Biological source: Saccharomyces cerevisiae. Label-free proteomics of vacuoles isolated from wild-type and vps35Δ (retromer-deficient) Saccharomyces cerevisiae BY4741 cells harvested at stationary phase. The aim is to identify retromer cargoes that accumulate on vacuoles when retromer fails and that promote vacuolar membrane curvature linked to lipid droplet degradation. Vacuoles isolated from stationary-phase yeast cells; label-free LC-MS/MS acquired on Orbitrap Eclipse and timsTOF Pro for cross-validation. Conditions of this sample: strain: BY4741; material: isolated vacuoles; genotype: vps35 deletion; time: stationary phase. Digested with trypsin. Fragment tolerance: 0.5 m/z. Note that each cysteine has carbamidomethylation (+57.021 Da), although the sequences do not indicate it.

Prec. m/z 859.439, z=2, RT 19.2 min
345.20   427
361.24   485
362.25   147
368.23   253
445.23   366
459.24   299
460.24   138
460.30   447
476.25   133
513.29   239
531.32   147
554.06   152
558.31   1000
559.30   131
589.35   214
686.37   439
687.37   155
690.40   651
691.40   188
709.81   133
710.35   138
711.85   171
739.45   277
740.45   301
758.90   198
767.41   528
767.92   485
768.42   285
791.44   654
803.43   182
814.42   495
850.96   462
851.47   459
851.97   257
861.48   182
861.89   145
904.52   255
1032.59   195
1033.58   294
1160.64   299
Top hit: IACNVQQLTTEVWR (0.99)
Modified residues: only the fixed ones; Molecular formula: C74H120N22O23S; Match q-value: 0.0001
Assignments:
345.20   427 b3
361.24   485 y2
362.25   147 y2 M+1
368.23   253 ?
445.23   366 ?
459.24   299 b4
460.24   138 ?
460.30   447 y3
476.25   133 ?
513.29   239 ?
531.32   147 ?
554.06   152 ?
558.31   1000 b5
559.30   131 b5 M+1
589.35   214 y4
686.37   439 b6
687.37   155 b6 M+1
690.40   651 y5
691.40   188 y5 M+1
709.81   133 ?
710.35   138 ?
711.85   171 ?
739.45   277 ?
740.45   301 ?
758.90   198 ?
767.41   528 y12(2+)
767.92   485 ?
768.42   285 ?
791.44   654 y6
803.43   182 ?
814.42   495 b7
850.96   462 ?
851.47   459 ?
851.97   257 ?
861.48   182 ?
861.89   145 ?
904.52   255 y7
1032.59   195 y8
1033.58   294 ?
1160.64   299 y9